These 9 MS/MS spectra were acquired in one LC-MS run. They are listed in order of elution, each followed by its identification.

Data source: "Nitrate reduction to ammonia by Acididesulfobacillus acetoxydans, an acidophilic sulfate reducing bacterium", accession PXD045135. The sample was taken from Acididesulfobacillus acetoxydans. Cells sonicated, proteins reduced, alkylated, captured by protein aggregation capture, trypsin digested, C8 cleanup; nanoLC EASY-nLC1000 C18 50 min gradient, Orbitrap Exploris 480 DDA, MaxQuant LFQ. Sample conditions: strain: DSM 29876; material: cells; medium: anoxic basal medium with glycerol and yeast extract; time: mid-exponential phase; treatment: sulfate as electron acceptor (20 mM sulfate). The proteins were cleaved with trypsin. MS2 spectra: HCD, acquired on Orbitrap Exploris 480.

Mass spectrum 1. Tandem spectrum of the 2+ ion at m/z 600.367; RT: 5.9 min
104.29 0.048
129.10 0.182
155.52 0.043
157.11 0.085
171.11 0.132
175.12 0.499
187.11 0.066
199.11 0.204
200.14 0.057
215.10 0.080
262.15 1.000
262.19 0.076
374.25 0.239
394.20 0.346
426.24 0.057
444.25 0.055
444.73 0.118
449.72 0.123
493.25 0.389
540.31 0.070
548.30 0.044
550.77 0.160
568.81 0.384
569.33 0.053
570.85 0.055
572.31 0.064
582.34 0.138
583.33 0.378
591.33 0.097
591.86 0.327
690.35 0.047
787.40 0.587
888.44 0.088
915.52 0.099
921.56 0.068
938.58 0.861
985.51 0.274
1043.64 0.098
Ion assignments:
  175.12 y1 +R
  262.15 y2 +S
  938.58 b8
  157.11 y1-18
  921.56 b8-17
  591.86 parent-17^2
  444.25 int IKDS
What it could be:
#1 RKPSIIKDSR (90%)
Chemical formula: C51H94N18O15

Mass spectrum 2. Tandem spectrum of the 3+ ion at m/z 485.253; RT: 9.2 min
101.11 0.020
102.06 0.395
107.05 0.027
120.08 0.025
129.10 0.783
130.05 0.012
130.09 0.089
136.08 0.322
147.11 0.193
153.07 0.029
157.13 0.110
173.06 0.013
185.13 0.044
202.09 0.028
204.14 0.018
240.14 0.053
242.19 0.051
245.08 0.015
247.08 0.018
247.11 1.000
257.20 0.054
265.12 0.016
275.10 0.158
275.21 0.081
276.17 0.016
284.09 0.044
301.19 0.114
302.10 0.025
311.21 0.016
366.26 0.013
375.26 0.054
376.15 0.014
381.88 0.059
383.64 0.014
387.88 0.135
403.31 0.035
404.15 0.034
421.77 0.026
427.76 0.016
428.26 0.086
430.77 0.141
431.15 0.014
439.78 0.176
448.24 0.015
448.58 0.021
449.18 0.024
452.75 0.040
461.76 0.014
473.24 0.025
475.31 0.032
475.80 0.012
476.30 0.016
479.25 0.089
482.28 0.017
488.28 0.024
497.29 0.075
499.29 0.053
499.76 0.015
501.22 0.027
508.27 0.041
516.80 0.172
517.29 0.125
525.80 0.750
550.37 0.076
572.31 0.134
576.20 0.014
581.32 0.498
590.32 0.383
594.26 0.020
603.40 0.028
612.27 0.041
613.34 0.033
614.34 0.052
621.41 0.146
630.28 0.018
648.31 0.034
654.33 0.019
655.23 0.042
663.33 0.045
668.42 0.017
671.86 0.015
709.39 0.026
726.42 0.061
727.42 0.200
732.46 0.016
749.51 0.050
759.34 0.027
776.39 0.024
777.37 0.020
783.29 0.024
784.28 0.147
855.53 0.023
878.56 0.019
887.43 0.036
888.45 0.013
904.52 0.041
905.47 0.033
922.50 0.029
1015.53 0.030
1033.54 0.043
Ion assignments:
  147.11 y1 +K
  275.21 y2 +K
  403.31 y3 +K
  550.37 y4 +F
  621.41 y5 +A
  311.21 y5^2
  749.51 y6 +K
  375.26 y6^2
  878.56 y7 +E
  439.78 y7^2
  497.29 y8^2 +D
  525.80 y9^2 +G
  590.32 y10^2 +E
  671.86 y11^2 +Y
  448.24 y11^3
  275.10 b2 +(pyro)-QY
  404.15 b3 +E
  576.20 b5 +GD
  129.10 y1-18
  130.09 y1-17
  257.20 y2-18
  430.77 y7-18^2
  488.28 y8-18^2
  516.80 y9-18^2
  517.29 y9-17^2
  581.32 y10-18^2
  247.11 a2
  376.15 a3
  479.25 parent-18^3
  173.06 int GD
  245.08 int DE
  276.17 int FK
  284.09 int EGD-18
  302.10 int EGD
  431.15 int EGDE
  475.31 int KAFK
  101.11 K immonium
  102.06 E immonium
  120.08 F immonium
  136.08 Y immonium
  448.58 y11^3 M+1
What it could be:
#1 (pyro)-QYEGDEKAFKKK (99%)
Chemical formula: C66H100N16O21

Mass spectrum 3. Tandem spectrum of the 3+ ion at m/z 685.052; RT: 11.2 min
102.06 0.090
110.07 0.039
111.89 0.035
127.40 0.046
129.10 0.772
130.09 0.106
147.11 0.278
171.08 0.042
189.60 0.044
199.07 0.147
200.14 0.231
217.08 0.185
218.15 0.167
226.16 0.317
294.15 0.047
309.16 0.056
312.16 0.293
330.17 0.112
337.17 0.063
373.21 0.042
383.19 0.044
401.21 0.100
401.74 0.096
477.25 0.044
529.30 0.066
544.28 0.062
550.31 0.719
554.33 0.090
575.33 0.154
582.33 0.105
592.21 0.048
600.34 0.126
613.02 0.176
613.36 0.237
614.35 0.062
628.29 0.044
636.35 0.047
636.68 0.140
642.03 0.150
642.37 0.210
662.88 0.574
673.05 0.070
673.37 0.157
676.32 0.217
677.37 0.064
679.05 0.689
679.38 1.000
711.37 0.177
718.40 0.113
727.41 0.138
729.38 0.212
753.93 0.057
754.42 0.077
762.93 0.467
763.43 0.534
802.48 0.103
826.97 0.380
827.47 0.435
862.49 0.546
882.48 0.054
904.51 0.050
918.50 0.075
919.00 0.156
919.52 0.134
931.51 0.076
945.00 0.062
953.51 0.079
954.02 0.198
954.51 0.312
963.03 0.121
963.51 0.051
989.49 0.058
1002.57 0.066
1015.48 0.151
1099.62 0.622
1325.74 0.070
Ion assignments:
  147.11 y1 +K
  218.15 y2 +A
  802.48 y7
  401.74 y7^2
  1002.57 y9 +AE
  1099.62 y10 +P
  550.31 y10^2
  614.35 y11^2 +K
  662.88 y12^2 +P
  727.41 y13^2 +E
  762.93 y14^2 +A
  826.97 y15^2 +K
  862.49 y16^2 +A
  575.33 y16^3
  217.08 b2 +ES
  330.17 b3 +I
  401.21 b4 +A
  529.30 b5 +K
  600.34 b6 +A
  729.38 b7 +E
  753.93 b14^2
  918.50 b17^2 +ESI
  954.02 b18^2 +A
  129.10 y1-18
  130.09 y1-17
  200.14 y2-18
  718.40 y13-18^2
  754.42 y14-17^2
  199.07 b2-18
  312.16 b3-18
  383.19 b4-18
  582.33 b6-18
  711.37 b7-18
  945.00 b18-18^2
  102.06 a1
  373.21 a4
  679.05 parent-18^3
  679.38 parent-17^3
  226.16 int PK
  763.43 y14^2 M+1
  827.47 y15^2 M+1
  919.00 b17^2 M+1
  954.51 b18^2 M+1
What it could be:
#1 ESIAKAEPKPAEVRESIAK (99%)
Chemical formula: C89H153N25O30

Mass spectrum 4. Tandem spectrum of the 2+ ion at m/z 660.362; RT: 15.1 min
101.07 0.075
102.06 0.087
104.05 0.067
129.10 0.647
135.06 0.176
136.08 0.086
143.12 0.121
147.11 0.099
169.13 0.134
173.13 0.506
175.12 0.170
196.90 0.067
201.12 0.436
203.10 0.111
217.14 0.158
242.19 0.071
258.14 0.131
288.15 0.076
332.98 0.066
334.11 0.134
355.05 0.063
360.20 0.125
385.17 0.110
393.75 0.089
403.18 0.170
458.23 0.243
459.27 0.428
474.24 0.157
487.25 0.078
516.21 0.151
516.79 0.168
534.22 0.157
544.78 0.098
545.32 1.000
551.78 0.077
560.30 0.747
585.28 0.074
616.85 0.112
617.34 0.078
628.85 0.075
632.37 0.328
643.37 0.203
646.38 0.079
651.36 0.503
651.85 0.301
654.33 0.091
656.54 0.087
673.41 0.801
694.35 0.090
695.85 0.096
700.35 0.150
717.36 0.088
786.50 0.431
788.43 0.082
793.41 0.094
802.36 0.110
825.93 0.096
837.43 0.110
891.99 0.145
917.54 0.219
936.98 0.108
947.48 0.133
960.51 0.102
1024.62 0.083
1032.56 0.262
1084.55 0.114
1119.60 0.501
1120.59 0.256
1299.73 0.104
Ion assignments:
  175.12 y1 +R
  360.20 y3 +QG
  545.32 y5 +GK
  673.41 y6 +K
  786.50 y7 +L
  393.75 y7^2
  917.54 y8 +M
  459.27 y8^2
  1032.56 y9 +D
  516.79 y9^2
  1119.60 y10 +S
  560.30 y10^2
  616.85 y11^2 +L
  201.12 b2 +SL
  288.15 b3 +S
  403.18 b4 +D
  534.22 b5 +M
  551.78 y10-17^2
  385.17 b4-18
  516.21 b5-18
  173.13 a2
  651.36 parent-18^2
  651.85 parent-17^2
  242.19 int LK
  334.11 int SDM
  101.07 Q immonium
  104.05 M immonium
What it could be:
#1 SLSDMLKGKQGR (99%)
Chemical formula: C54H98N18O18S

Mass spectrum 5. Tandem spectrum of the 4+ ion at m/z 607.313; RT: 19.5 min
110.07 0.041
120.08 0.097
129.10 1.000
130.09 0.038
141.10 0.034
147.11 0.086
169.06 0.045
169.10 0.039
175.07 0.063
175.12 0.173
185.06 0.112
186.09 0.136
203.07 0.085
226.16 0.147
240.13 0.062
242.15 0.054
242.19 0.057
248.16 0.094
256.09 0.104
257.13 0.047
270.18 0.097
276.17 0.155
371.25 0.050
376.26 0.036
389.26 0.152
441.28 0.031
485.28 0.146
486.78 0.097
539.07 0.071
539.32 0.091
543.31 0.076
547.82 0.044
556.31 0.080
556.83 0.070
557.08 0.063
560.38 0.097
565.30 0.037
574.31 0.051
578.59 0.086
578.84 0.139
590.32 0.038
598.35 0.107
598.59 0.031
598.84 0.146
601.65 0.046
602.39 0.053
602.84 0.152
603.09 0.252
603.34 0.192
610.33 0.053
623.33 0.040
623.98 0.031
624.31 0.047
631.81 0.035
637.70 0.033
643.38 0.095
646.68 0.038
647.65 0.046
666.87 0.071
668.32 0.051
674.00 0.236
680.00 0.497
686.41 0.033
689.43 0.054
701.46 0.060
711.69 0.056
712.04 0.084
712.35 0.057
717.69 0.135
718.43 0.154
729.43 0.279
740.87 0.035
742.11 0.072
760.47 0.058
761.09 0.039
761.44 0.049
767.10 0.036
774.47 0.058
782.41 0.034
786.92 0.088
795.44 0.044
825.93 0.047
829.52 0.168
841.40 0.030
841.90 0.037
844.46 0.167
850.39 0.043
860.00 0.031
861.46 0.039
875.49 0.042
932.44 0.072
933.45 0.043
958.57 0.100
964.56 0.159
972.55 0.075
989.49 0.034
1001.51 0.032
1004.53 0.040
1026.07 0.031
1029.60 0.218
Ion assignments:
  175.12 y1 +R
  933.45 y7
  631.81 y10^2 +DTL
  850.39 y14^2
  647.65 y17^3 +AAV
  680.00 y18^3 +P
  717.69 y19^3 +L
  276.17 b2 +FK
  389.26 b3 +L
  1004.53 b18^2
  371.25 b3-18
  110.07 H immonium
  120.08 F immonium
What it could be:
#1 FKLPAAVNHADDTLSRRDEDR (90%)
Chemical formula: C102H164N34O35
Further peaks fit a co-eluting peptide: GQAEGAVSIAAIK (2+), giving y1 147.11, b2 186.09, b3 257.13, y6 602.39, y7 701.46, y9 829.52, y10 958.57, y11 1029.60

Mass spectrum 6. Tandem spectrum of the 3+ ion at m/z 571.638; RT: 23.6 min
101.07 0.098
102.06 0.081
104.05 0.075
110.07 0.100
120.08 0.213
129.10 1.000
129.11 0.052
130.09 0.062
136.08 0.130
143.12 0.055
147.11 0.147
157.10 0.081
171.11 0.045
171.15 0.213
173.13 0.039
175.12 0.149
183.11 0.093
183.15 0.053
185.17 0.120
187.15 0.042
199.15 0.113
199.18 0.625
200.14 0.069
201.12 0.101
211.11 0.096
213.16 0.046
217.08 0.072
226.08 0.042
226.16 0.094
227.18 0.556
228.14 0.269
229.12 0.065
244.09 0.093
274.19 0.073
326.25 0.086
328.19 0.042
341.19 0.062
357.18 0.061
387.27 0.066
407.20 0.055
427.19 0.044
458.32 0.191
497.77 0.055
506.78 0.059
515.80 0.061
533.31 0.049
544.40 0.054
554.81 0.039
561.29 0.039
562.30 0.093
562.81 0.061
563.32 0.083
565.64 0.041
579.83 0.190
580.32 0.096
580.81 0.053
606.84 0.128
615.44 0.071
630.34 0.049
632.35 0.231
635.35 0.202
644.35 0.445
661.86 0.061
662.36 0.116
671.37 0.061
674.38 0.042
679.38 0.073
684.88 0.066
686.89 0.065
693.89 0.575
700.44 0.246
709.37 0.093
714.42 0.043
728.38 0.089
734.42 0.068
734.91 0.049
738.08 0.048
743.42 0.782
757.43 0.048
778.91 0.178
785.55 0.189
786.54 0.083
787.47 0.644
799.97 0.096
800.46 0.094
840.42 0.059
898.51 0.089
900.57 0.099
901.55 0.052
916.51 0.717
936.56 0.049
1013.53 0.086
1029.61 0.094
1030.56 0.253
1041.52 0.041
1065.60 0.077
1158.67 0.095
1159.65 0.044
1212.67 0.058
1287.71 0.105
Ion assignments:
  147.11 y1 +K
  936.56 y8
  1065.60 y9 +E
  1212.67 y10 +F
  606.84 y10^2
  728.38 y12^2 +DQ
  778.91 y13^2 +T
  157.10 b2 +GV
  130.09 y1-17
  661.86 y11-18^2
  662.36 y11-17^2
  129.10 a2
  565.64 parent-18^3
  101.07 Q immonium
  102.06 E immonium
  120.08 F immonium
  136.08 Y immonium
What it could be:
#1 GVTDQFEEYAKLGKK (90%)
Chemical formula: C77H121N19O25
Further peaks fit a co-eluting peptide: LLVVEEEDGLAKLRK (3+), giving b2 227.18, b3 326.25, y4 544.40, y5 615.44, y8 900.57, y9 1029.61, y11 1287.71

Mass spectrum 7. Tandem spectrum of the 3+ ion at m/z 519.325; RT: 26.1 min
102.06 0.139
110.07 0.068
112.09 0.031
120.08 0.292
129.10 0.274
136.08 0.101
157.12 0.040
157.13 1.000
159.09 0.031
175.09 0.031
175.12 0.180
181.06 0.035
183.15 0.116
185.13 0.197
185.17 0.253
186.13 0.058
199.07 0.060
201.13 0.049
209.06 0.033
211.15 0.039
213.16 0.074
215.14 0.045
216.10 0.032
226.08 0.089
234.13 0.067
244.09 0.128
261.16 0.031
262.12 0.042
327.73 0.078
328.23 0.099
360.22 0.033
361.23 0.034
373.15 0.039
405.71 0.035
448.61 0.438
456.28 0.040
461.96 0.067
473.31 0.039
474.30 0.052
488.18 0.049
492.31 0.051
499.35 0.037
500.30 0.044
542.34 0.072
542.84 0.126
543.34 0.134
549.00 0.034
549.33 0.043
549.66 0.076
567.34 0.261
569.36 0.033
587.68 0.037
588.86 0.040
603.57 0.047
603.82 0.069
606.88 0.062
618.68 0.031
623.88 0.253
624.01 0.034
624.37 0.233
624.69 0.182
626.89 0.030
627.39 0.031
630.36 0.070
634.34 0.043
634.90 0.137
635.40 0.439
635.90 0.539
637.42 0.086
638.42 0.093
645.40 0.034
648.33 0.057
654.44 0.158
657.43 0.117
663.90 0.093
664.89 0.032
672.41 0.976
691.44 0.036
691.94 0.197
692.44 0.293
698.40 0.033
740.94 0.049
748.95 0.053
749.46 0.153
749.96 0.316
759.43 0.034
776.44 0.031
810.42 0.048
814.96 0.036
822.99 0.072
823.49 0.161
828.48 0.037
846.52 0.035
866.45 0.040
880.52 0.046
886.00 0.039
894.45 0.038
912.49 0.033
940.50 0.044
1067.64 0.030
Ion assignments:
  175.12 y1 +R
  361.23 y3 +VS
  474.30 y4 +L
  749.46 y6 +FK
  846.52 y7 +P
  567.34 y9^2 +MR
  623.88 y10^2 +I
  672.41 y11^2 +P
  448.61 y11^3
  213.16 b2 +IV
  691.44 b12^2
  663.90 y11-17^2
  692.44 b6-18
  185.17 a2
  112.09 R-17 immonium
  120.08 F immonium
What it could be:
#1 IVPIMRPFKLVSR (99%)
Chemical formula: C73H126N20O15S

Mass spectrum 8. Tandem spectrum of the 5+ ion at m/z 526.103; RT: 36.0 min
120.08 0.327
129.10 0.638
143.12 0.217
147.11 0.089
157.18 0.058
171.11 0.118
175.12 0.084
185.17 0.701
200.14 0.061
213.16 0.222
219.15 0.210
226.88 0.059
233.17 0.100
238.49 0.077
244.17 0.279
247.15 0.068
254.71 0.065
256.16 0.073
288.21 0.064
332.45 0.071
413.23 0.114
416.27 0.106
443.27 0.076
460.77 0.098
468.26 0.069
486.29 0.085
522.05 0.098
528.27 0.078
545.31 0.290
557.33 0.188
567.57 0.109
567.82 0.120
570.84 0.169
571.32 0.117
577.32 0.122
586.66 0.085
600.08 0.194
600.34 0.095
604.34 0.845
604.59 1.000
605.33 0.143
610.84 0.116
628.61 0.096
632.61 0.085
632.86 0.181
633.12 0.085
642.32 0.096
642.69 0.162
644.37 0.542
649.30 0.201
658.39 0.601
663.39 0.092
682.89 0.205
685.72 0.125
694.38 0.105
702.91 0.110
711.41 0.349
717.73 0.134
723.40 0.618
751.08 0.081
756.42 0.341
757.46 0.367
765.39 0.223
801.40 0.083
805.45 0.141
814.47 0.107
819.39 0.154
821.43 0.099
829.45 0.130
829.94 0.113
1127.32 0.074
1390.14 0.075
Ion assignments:
  175.12 y1 +R
  288.21 y2 +L
  416.27 y3 +Q
  545.31 y4 +E
  658.39 y5 +L
  757.46 y6 +V
  443.27 y7^2 +K
  557.33 y9^2 +LD
  642.69 y16^3
  723.40 y18^3 +NK
  756.42 y19^3 +V
  805.45 y20^3 +F
  213.16 b2 +VI
  185.17 a2
  120.08 F immonium
What it could be:
#1 VIFVNKLDRENANLDKVLEQLR (99%)
Chemical formula: C116H196N34O35

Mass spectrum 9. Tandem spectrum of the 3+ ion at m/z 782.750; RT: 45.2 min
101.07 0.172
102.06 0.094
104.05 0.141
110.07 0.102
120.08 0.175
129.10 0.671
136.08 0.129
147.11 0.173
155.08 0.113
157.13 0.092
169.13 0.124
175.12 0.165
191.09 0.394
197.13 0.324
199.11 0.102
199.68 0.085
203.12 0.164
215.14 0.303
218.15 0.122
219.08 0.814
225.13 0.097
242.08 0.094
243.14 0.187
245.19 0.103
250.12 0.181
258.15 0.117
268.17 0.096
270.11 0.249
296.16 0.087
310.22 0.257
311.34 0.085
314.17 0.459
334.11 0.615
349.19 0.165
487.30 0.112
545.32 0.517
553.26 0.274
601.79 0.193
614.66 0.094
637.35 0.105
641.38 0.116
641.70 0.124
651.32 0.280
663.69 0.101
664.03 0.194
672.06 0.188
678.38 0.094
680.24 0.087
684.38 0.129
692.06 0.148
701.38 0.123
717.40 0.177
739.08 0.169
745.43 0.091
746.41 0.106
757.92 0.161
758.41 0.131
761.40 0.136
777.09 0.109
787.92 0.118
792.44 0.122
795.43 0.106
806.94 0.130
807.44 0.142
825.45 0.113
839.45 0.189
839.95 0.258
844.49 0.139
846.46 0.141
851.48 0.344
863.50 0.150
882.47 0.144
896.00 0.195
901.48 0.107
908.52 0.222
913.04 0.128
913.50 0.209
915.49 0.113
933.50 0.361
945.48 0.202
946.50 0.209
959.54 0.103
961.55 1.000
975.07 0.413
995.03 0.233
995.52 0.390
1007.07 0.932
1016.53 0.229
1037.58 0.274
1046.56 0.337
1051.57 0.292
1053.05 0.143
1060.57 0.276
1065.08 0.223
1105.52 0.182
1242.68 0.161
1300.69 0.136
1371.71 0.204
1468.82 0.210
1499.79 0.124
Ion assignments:
  147.11 y1 +K
  218.15 y2 +A
  349.19 y3 +M
  545.32 y5 +PV
  745.43 y7 +SI
  851.48 y15^2
  1007.07 y18^2 +PTI
  219.08 b2 +M(ox)A
  334.11 b3 +D
  129.10 y1-18
  641.38 y6-17
  975.07 y18-64^2
  155.08 b2-64
  270.11 b3-64
  191.09 a2
  258.15 int AVS
  310.22 int IPV
  101.07 Q immonium
  102.06 E immonium
  104.05 M immonium
What it could be:
#1 M(ox)ADPTIIQRIM(ox)EAVSIPVMAK (90%)
Chemical formula: C101H176N26O31S3